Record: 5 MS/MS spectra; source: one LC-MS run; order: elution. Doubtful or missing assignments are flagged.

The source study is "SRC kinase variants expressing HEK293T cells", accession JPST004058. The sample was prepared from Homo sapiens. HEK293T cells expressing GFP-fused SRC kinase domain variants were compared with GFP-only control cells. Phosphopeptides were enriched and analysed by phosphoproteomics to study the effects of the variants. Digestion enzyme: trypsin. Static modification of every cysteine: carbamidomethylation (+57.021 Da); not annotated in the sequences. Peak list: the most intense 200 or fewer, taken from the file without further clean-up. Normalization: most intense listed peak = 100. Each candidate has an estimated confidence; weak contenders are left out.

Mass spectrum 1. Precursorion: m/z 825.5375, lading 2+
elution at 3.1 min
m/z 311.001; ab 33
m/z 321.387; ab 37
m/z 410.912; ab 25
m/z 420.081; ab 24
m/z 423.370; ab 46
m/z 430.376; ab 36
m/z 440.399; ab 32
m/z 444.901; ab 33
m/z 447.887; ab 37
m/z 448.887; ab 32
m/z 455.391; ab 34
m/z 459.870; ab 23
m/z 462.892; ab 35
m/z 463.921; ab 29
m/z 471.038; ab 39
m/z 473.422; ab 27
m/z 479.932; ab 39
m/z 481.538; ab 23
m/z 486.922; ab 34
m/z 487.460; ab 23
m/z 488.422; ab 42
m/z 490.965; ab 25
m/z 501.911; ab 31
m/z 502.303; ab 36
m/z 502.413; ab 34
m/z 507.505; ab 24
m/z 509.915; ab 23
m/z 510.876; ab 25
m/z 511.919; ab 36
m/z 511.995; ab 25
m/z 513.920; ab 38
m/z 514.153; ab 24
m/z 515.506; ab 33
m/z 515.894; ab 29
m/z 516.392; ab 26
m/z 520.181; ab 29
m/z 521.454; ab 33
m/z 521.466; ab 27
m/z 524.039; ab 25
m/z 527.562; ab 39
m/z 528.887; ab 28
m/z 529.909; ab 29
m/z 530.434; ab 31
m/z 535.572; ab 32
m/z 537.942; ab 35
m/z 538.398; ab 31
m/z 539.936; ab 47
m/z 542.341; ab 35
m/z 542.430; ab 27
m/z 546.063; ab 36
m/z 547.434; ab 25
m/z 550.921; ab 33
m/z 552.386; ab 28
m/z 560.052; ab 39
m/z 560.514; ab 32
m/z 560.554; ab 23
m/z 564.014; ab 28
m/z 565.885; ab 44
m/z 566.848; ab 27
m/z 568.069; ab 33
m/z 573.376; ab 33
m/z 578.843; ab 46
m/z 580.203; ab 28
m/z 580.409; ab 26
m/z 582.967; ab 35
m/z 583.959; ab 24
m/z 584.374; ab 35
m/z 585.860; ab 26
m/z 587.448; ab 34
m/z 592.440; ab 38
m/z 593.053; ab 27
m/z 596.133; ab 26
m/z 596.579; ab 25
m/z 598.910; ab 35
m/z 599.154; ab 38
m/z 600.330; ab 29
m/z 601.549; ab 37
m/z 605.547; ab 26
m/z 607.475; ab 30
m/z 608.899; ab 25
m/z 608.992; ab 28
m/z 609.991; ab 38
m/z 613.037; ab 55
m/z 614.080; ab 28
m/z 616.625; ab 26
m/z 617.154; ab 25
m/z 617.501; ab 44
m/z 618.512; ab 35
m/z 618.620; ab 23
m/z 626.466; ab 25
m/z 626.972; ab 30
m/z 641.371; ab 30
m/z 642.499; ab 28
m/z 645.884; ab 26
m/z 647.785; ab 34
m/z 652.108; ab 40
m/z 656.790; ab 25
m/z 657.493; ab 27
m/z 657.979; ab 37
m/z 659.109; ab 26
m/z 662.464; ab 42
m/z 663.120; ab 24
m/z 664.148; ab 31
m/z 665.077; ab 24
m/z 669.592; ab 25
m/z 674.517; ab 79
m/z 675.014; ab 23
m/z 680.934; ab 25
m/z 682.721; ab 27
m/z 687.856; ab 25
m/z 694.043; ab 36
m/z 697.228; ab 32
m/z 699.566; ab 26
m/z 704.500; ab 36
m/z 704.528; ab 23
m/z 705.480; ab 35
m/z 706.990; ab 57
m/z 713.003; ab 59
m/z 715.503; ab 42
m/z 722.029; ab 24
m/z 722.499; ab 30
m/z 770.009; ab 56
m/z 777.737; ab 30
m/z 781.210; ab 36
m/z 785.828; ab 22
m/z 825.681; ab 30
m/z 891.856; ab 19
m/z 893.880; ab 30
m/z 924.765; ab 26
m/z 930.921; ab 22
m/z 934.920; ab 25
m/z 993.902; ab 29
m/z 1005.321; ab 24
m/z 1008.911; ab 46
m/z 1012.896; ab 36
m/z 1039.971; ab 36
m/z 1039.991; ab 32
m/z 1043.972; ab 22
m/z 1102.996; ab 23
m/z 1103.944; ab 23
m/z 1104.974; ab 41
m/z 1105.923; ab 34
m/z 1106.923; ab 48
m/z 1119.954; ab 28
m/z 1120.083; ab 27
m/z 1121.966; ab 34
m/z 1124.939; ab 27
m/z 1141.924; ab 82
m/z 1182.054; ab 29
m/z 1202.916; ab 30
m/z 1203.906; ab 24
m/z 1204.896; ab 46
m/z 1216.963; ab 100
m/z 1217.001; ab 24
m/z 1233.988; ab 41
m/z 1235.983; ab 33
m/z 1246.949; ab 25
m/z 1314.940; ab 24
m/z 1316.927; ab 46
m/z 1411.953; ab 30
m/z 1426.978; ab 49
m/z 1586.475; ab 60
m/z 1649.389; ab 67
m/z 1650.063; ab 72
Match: LLFSFLTLITKLIK
Reliability: low
What each peak is: 715.503 [y6] | 1650.063 [parent]

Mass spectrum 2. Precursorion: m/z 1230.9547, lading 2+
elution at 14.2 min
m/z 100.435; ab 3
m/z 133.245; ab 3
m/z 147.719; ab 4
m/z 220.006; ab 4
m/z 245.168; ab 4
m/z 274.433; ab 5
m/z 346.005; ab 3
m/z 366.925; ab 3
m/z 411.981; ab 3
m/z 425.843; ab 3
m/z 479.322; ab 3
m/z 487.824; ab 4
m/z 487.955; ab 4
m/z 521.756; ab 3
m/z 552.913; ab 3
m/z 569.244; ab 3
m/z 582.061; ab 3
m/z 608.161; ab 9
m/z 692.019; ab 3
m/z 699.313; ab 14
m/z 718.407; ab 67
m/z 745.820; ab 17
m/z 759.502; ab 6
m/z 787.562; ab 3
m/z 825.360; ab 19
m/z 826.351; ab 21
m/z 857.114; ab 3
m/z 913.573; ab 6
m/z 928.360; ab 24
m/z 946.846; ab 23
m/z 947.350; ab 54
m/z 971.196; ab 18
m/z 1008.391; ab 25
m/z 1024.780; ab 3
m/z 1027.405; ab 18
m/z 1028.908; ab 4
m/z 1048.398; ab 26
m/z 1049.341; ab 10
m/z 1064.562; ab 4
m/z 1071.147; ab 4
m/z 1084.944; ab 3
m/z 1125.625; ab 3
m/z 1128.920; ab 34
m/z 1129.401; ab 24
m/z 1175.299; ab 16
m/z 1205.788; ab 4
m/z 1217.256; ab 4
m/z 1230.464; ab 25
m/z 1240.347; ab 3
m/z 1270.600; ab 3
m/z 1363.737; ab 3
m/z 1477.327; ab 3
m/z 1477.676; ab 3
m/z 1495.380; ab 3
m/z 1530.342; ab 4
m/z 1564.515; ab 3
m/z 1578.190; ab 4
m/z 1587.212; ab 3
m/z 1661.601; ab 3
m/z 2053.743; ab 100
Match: unidentified

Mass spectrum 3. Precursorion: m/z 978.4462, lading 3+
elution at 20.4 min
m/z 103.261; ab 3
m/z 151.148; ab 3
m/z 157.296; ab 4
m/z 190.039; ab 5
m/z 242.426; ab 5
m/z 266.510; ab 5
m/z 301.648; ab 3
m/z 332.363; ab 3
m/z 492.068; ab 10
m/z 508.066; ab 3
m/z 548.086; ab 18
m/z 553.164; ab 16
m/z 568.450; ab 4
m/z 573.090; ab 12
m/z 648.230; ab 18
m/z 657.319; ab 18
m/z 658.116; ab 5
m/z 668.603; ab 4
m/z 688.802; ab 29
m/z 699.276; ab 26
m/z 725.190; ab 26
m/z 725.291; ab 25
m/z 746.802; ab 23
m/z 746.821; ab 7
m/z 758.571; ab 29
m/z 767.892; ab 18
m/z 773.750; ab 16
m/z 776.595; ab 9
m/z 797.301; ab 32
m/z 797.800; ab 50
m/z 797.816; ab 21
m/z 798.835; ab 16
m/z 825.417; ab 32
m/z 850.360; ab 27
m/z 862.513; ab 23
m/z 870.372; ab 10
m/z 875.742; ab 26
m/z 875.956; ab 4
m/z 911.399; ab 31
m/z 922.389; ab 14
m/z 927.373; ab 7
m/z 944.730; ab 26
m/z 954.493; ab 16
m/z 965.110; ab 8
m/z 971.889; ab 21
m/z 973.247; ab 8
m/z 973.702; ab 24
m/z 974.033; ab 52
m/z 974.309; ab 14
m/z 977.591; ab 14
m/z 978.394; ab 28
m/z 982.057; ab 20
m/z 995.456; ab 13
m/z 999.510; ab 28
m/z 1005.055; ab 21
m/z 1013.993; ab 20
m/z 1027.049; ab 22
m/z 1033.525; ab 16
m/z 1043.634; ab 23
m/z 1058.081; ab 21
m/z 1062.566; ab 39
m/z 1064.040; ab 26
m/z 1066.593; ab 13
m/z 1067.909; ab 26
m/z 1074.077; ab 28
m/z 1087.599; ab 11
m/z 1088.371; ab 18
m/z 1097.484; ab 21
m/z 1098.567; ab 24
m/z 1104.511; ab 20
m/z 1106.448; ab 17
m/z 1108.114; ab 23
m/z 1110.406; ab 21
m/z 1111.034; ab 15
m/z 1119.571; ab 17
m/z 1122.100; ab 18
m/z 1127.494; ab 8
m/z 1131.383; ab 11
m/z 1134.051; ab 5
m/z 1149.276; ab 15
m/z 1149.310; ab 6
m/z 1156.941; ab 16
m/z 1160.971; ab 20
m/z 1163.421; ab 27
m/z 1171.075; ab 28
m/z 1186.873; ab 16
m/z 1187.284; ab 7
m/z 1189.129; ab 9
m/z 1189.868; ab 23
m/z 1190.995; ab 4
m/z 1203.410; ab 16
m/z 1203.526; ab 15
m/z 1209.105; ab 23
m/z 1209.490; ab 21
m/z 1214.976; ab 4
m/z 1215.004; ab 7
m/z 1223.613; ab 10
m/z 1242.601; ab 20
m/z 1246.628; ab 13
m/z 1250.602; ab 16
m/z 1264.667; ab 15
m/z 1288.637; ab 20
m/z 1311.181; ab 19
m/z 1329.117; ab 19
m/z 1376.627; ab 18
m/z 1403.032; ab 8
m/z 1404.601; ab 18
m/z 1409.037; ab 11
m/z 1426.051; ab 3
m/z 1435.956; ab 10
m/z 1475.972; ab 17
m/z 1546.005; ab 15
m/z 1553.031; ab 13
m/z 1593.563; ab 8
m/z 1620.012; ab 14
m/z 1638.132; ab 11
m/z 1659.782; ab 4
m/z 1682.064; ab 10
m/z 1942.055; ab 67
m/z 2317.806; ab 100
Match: unknown

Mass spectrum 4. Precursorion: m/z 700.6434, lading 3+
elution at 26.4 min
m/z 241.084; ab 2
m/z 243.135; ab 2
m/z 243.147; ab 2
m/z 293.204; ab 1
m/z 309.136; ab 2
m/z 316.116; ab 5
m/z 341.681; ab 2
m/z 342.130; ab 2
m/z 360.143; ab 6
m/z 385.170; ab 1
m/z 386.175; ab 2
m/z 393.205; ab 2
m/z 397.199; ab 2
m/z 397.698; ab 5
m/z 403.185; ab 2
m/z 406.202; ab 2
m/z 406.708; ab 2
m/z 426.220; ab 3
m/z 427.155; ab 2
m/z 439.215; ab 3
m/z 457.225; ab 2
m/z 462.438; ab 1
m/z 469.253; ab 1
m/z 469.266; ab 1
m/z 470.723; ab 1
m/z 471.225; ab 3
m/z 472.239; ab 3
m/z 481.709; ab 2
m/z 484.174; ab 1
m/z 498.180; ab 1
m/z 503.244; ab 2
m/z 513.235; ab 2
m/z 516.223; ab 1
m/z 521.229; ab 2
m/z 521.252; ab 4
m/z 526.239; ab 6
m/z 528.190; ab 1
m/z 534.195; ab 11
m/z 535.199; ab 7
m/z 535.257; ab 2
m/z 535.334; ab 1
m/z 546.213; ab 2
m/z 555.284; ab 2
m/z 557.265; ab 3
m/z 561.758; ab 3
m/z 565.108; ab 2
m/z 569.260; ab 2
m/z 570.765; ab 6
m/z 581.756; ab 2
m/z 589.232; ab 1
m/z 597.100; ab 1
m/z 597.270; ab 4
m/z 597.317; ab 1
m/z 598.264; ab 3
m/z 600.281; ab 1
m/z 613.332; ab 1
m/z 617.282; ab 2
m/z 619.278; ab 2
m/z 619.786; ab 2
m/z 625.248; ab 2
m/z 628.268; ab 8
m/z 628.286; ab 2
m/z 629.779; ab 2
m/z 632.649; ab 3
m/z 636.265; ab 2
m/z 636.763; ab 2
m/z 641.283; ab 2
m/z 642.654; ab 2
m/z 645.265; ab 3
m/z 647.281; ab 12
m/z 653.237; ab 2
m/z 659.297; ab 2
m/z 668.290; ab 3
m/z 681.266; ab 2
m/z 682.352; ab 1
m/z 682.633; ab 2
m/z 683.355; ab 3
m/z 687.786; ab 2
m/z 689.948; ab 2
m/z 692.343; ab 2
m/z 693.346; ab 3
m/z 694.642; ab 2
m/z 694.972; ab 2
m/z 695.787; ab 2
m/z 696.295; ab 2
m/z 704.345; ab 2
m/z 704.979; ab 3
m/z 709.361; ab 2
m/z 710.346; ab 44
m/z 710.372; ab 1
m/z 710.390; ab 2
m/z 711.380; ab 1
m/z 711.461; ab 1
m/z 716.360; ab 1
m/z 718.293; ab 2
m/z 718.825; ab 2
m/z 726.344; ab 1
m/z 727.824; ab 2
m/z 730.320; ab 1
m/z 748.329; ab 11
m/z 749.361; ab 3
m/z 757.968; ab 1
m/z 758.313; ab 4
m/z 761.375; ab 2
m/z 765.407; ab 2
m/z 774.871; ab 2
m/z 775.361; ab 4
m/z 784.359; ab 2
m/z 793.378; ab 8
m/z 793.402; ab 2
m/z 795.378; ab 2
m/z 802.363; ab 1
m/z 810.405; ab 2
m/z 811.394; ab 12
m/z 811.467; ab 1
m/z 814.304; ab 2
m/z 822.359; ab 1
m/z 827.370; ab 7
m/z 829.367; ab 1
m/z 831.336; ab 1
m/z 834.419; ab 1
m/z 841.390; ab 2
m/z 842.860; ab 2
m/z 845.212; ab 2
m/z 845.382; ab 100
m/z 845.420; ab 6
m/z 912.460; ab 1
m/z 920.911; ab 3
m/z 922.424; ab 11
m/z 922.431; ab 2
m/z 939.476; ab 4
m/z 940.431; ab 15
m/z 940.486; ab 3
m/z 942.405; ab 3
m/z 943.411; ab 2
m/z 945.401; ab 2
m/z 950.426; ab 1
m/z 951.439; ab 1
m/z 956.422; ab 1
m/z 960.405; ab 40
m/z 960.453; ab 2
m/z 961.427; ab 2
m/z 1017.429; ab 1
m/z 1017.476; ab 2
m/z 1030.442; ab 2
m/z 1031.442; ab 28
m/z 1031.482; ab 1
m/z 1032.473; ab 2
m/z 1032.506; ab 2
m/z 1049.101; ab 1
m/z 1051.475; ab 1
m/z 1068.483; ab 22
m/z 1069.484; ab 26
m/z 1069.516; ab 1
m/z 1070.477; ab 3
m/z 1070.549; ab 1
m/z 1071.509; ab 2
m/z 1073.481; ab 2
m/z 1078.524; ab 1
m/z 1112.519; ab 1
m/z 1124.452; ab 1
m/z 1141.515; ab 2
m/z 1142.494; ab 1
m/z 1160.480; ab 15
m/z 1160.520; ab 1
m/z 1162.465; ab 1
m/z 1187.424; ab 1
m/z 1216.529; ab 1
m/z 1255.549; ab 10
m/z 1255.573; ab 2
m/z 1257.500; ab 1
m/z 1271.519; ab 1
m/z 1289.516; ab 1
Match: not identified

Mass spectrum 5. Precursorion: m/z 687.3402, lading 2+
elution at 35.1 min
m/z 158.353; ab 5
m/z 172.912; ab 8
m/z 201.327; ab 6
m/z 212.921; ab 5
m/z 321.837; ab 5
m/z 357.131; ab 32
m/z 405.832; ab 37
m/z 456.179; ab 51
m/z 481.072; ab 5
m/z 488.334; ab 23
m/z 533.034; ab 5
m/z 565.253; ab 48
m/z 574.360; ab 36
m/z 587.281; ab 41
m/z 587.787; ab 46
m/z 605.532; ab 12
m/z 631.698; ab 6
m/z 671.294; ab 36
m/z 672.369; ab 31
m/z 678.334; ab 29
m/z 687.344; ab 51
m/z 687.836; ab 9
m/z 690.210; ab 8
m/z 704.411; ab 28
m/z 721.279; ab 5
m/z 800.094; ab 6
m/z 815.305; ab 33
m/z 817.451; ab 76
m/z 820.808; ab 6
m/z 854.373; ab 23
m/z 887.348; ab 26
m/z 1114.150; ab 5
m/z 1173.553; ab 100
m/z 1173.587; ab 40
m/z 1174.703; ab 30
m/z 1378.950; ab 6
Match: LSKQQSQY[+79.9663]RR
Reliability: very low
What each peak is: 1173.553 [y8] | 587.281 [y8(2+)] | 672.369 [b6] | 678.334 [parent-18(2+)] | 587.787 [y8(2+) iso1]